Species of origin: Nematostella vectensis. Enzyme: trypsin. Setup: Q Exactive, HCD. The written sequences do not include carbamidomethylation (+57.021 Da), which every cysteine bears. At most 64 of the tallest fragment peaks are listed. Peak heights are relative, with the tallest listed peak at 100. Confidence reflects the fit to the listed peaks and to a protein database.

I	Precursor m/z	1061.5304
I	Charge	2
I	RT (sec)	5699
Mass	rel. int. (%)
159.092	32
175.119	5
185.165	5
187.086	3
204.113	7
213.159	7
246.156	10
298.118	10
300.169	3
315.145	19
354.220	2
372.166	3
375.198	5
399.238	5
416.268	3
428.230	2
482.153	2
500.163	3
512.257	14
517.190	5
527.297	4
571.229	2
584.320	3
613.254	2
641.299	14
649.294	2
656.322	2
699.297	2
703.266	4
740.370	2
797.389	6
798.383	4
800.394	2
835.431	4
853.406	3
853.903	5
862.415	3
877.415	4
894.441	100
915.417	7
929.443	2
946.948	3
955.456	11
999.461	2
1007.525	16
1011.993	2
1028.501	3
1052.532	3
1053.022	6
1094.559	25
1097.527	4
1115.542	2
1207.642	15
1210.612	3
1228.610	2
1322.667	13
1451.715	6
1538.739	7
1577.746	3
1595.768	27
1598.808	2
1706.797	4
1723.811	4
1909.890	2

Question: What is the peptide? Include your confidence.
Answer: VLWQGSEDLSLPGVEHEAR (confidence 0.99)

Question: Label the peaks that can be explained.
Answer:
imm(W) 159.092
y1 175.119
a2 185.165
b2 213.159
y2 246.156
int(LW) 300.169
int(WQ) 315.145
int(WQG) 372.166
y3 375.198
b3 399.238
int(LWQ) 428.230
y4 512.257
b4 527.297
b5 584.320
y5 641.299
int(PGVEHE) 649.294
y6 740.370
y7 797.389
y15^2 798.383
b7 800.394
y16-H2O^2 853.406
y16-NH3^2 853.903
y16^2 862.415
y8-NH3 877.415
y8 894.441
b8 915.417
y17-NH3^2 946.948
y17^2 955.456
y9 1007.525
y18^2 1011.993
b9 1028.501
prec-H2O^2 1052.532
prec-NH3^2 1053.022
y10 1094.559
b10-H2O 1097.527
b10 1115.542
y11 1207.642
b11-H2O 1210.612
b11 1228.610
y12 1322.667
y13 1451.715
y14 1538.739
y15-H2O 1577.746
y15 1595.768
y16-NH3 1706.797
y16 1723.811
y17 1909.890

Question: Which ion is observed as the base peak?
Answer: What appears at m/z 894.441 is y8, namely the last 8 residues (PGVEHEAR), charge 1+.

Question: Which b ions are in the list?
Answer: b2, b3, b4, b5, b7, b8, b9, b10 and b11.

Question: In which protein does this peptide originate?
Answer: Phosphodiesterase delta-like protein (NEMVEDRAFT_v1g189274, A7SFK7), residues 29 to 47.

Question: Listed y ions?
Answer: y1, y2, y3, y4, y5, y6, y7, y8, y9, y10, y11, y12, y13, y14, y15, y16, y17 and y18.